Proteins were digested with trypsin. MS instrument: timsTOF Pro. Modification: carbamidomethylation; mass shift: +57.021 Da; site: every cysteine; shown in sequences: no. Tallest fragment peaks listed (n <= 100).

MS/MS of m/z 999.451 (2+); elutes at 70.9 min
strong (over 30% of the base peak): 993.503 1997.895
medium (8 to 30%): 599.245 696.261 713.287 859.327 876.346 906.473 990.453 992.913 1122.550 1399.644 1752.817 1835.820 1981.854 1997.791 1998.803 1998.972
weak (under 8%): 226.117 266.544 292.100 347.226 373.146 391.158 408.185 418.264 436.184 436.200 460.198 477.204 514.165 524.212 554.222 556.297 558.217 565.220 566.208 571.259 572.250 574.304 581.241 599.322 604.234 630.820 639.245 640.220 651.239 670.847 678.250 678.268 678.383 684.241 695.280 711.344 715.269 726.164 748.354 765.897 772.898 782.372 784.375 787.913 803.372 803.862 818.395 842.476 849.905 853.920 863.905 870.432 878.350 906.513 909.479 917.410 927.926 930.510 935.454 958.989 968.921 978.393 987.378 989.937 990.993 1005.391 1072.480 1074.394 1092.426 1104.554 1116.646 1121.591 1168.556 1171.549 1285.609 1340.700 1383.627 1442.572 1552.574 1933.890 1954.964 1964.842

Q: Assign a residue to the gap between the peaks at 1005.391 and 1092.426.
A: Delta = 87.035; match: serine (S) (residue mass 87.032).

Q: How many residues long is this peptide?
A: Residue count: 17.

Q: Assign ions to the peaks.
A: 347.226 is y3 | 418.264 is y4 | 678.383 is y6 | 906.473 is y8 | 993.503 is y9 | 1122.550 is y10 | 1285.609 is y11 | 1399.644 is y12 | 436.184 is b4 | 599.245 is b5 | 713.287 is b6 | 876.346 is b7 | 1005.391 is b8 | 1092.426 is b9 | 842.476 is y8-CH4SO | 1104.554 is y10-H2O | 1835.820 is y15-H2O | 581.241 is b5-H2O | 695.280 is b6-H2O | 696.261 is b6-NH3 | 859.327 is b7-NH3 | 987.378 is b8-H2O | 408.185 is a4 | 990.453 is prec-H2O 2+ | 1997.895 is prec | 604.234 is YYNY internal

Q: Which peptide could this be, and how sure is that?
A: GSQYYNYESPMM[Oxidation]LALSK (0.95)